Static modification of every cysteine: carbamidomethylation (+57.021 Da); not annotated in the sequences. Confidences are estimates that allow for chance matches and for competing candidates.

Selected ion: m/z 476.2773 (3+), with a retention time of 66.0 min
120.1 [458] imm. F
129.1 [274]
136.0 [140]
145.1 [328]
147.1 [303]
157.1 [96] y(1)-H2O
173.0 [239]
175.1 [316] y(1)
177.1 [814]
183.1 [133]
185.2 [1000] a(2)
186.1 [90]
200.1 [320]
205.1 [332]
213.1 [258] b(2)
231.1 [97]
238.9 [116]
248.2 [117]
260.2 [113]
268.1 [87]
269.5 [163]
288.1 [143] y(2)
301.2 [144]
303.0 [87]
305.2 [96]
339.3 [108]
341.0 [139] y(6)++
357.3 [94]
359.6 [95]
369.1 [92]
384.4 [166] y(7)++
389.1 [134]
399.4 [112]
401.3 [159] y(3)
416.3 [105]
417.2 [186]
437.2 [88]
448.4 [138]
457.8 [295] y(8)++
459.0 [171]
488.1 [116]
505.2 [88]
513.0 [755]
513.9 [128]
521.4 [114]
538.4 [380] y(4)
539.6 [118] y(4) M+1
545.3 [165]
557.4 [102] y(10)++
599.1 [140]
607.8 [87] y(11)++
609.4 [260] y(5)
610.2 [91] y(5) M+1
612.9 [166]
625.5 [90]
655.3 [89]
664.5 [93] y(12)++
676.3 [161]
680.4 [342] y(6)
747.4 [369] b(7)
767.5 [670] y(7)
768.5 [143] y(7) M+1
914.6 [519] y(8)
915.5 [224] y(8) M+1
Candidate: VLTAQFSAAHILR
Certainty: 99%
PTMs: none
Formula: C65H107N19O17
Bonds covered: 11 of 12
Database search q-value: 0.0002
Residues the ladder does not order: A4-Q5

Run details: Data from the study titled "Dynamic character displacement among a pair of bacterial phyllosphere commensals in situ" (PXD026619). Species listed for the study: Rhizobium sp. Leaf68 and Sphingomonas sp. Leaf257. Protease used: trypsin. For these measurements the instrument was Orbitrap Fusion and fragmentation was done by HCD. Fragment tolerance: 0.5 m/z.